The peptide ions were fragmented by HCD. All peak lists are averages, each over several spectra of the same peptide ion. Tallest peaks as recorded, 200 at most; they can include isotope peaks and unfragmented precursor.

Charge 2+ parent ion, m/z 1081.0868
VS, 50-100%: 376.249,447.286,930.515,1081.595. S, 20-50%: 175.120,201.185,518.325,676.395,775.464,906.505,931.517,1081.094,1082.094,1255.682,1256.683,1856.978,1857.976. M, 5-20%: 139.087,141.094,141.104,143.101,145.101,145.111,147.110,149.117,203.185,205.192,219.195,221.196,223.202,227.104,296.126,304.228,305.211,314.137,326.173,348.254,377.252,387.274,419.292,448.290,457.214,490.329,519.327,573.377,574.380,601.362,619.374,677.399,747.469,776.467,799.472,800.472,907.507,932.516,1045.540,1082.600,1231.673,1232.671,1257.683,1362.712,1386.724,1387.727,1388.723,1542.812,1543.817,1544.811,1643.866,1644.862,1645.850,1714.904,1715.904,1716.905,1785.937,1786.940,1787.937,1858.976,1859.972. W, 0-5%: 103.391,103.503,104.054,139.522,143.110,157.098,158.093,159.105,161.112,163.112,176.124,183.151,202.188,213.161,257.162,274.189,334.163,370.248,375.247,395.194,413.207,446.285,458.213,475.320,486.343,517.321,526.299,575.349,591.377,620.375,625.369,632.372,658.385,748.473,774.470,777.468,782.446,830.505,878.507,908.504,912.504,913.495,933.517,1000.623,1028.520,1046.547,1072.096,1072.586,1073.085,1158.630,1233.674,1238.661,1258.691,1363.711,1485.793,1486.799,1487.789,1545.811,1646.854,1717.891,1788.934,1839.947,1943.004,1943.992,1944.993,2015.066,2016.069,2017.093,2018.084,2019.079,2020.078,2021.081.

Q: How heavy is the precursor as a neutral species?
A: 2160.159 Da, which is the difference m/z − 1.00728 multiplied by 2.

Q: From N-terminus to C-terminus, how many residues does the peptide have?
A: It has 18 residues.

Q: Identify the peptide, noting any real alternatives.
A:
* (+304.21)-AAATGVMPLDMPESVLVR (confident, 99%)

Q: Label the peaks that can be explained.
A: 175.120 y1 | 274.189 y2 | 387.274 y3 | 486.343 y4 | 573.377 y5 | 799.472 y7 | 930.515 y8 | 1045.540 y9 | 1158.630 y10 | 1255.682 y11 | 1386.724 y12 | 1485.793 y13 | 1542.812 y14 | 1643.866 y15 | 1714.904 y16 | 1785.937 y17 | 376.249 b1 | 447.286 b2 | 518.325 b3 | 619.374 b4 | 676.395 b5 | 775.464 b6 | 906.505 b7 | 1231.673 b10 | 1362.712 b11 | 158.093 y1-NH3 | 257.162 y2-NH3 | 370.248 y3-NH3 | 782.446 y7-NH3 | 912.504 y8-H2O | 913.495 y8-NH3 | 1028.520 y9-NH3 | 1238.661 y11-NH3 | 601.362 b4-H2O | 658.385 b5-H2O | 348.254 a1 | 419.292 a2 | 490.329 a3 | 591.377 a4 | 747.469 a6 | 878.507 a7 | 1072.096 precursor-H2O(2+) | 1072.586 precursor-NH3(2+) | 1081.094 precursor(2+) | 157.098 int GV | 213.161 int VL | 227.104 int PE | 296.126 int PES-H2O | 314.137 int PES | 326.173 int PLD | 413.207 int PESV | 457.214 int MPLD | 625.369 int PESVLV | 104.054 imm M | 305.211 tag ion | 176.124 y1 iso1 | 377.252 b1 iso1 | 448.290 b2 iso1 | 458.213 int MPLD iso1 | 519.327 b3 iso1 | 574.380 y5 iso1 | 620.375 b4 iso1 | 677.399 b5 iso1 | 748.473 a6 iso1 | 776.467 b6 iso1 | 777.468 b6 iso2 | 800.472 y7 iso1 | 907.507 b7 iso1 | 908.504 b7 iso2 | 931.517 y8 iso1 | 932.516 y8 iso2 | 933.517 y8 iso3 | 1046.547 y9 iso1 | 1073.085 precursor-NH3(2+) iso1 | 1081.595 precursor(2+) iso1 | 1082.094 precursor(2+) iso2 | 1082.600 precursor(2+) iso3 | 1232.671 b10 iso1 | 1233.674 b10 iso2 | 1256.683 y11 iso1 | 1257.683 y11 iso2 | 1258.691 y11 iso3 | 1363.711 b11 iso1 | 1387.727 y12 iso1 | 1388.723 y12 iso2 | 1486.799 y13 iso1 | 1487.789 y13 iso2 | 1543.817 y14 iso1 | 1544.811 y14 iso2 | 1545.811 y14 iso3 | 1644.862 y15 iso1 | 1645.850 y15 iso2 | 1646.854 y15 iso3 | 1715.904 y16 iso1 | 1716.905 y16 iso2 | 1717.891 y16 iso3 | 1786.940 y17 iso1 | 1787.937 y17 iso2 | 1788.934 y17 iso3

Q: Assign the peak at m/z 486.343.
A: It is y4 at m/z 486.343: the last 4 residues (VLVR), charge 1+.

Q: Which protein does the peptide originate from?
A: Aconitate hydratase B (acnB, P36683), residues 518 to 535.

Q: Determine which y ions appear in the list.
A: y1, y2, y3, y4, y5, y7, y8, y9, y10, y11, y12, y13, y14, y15, y16 and y17.

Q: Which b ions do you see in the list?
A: b1, b2, b3, b4, b5, b6, b7, b10 and b11.